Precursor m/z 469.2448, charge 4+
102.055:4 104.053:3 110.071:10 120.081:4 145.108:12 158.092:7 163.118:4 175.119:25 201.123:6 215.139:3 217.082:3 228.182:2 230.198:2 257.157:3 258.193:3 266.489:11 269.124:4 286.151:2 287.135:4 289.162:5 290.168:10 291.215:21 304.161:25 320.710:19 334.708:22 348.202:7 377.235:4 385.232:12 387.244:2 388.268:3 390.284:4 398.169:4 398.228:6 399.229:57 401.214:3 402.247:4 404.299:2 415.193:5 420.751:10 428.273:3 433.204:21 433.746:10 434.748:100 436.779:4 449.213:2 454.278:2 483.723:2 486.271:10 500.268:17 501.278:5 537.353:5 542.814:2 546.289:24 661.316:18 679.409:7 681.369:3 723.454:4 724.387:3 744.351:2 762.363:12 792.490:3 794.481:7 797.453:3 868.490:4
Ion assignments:
175.12	y1
304.16	y2
433.20	y3
546.29	y4
661.32	y5
762.36	y6
334.71	b3²⁺
797.45	b4
399.23	b4²⁺
266.49	b4³⁺
868.49	b5
434.75	b5²⁺
290.17	b5³⁺
500.27	b6²⁺
158.09	y1-NH3
286.15	y2-H2O
287.14	y2-NH3
415.19	y3-H2O
744.35	y6-H2O
215.14	internal IT
217.08	internal TD
102.06	immonium E
104.05	immonium M
110.07	immonium H
145.11	tag ion
Putative peptide: (+144.10)-NK(+144.10)HEAMITDLEER [almost certain]
Molecular formula: C73[13C]6H132N22[15N]2O26S; Theoretical neutral mass: 1872.9607 Da; Precursor error: -5.7 ppm; Intensity explained: 66%; From protein: Myosin-9 (Myh9, Q8VDD5); Protein positions: 1023-1035

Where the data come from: The sample originates from Mus musculus. Conditions of this sample: material: sperm; itraq mix: Cmtm4 knockout and wild type. Proteolysis was carried out with trypsin. MS instrument: Q Exactive.